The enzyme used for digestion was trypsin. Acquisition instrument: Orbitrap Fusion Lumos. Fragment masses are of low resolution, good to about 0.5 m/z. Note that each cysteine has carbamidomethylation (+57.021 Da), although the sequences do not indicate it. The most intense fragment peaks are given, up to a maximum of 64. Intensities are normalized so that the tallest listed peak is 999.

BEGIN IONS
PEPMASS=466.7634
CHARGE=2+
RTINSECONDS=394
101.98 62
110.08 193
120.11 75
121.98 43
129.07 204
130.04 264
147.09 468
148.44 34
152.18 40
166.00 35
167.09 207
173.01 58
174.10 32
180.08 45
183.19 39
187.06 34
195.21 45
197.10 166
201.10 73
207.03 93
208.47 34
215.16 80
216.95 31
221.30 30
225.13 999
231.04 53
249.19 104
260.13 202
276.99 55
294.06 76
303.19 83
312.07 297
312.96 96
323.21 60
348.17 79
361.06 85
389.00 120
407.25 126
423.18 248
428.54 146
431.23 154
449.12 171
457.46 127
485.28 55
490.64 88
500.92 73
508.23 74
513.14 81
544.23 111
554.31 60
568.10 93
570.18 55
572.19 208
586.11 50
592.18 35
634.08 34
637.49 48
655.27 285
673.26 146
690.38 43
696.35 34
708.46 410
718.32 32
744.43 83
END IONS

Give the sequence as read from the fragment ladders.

For precursor m/z 466.7634 and charge 2+: neutral mass 931.512 Da.

The y-ion series, read from the C-terminus, with a start of 19.018 (water plus a proton):
y1 147.09: +128.07 = K/Q
y2 260.13: +113.04 = L/I
y3 361.06: +100.93 = T
y4 508.23: +147.17 = F
y6 708.46: +200.23 = a gap that may be A + E, or L/I + S, or T + V (this step gives no order)
From the last y ion to the intact peptide (MH+): 224.06 = a gap that may be H + S (this step gives no order)

b fragments, read from the N-terminus, starting with one proton (1.007):
b2 225.13: +224.12 = a gap that may be H + S (this step gives no order)
b3 312.07: +86.94 = S
b5 572.19: +260.12 = a gap that may be E + M, or F + L/I, or L/I + M(+15.99), or P + Y (this step gives no order)
b6 673.26: +101.07 = T
From the final b ion to the whole peptide (MH+ minus water): 241.25 = a gap that may be K/Q + L/I (this step gives no order)

b 312.07 plus y 508.23 differs from the neutral mass plus two protons by 113.23 = L/I

Combined: <224.12>SLFTL(K/Q). These steps give only the mass of each gap. Read L as L or I.

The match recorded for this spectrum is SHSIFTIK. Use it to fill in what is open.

Gap 224.12 -> SH (224.091)
Total: 931.513 Da calculated, 931.512 Da from the precursor.

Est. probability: 0.99
Peaks accounted for:
Imm-H	110.08
Imm-F	120.11
y1-H2O	129.07
y1-NH3	130.04
y1	147.09
a2	197.10
b2-H2O	207.03
b2	225.13
y2	260.13
b3-H2O	294.06
b3	312.07
y3	361.06
y7^2	423.18
y4	508.23
a5	544.23
b5-H2O	554.31
b5	572.19
b6-H2O	655.27
b6	673.26
y6-H2O	690.38
y6	708.46